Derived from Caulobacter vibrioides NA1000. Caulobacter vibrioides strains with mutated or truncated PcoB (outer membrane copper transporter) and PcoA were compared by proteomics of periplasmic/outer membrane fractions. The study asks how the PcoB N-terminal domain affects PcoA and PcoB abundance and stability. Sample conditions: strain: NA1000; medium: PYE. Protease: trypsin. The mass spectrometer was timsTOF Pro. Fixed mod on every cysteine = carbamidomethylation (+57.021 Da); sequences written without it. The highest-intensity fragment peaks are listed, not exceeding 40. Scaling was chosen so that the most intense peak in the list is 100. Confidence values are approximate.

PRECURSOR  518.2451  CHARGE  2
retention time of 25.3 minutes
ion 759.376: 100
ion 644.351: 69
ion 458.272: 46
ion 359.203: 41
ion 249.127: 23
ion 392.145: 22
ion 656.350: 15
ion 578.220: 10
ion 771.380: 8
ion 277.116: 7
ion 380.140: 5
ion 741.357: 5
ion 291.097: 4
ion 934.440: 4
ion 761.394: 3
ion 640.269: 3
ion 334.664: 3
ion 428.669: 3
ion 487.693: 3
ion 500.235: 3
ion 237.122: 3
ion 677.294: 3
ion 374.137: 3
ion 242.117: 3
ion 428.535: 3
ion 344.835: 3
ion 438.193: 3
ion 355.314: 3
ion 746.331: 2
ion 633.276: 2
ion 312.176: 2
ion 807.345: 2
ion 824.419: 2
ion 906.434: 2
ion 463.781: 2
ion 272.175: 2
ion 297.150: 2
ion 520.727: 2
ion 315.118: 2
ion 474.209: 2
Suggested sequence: FEDERSPR
ID confidence: likely, 80%
Other candidates: anything else [long shot, 20%]
Annotated peaks:
m/z 249.13: a2
m/z 272.18: y2
m/z 277.12: b2
m/z 359.20: y3
m/z 374.14: b3-H2O
m/z 392.15: b3
m/z 644.35: y5
m/z 677.29: b5
m/z 741.36: y6-H2O
m/z 759.38: y6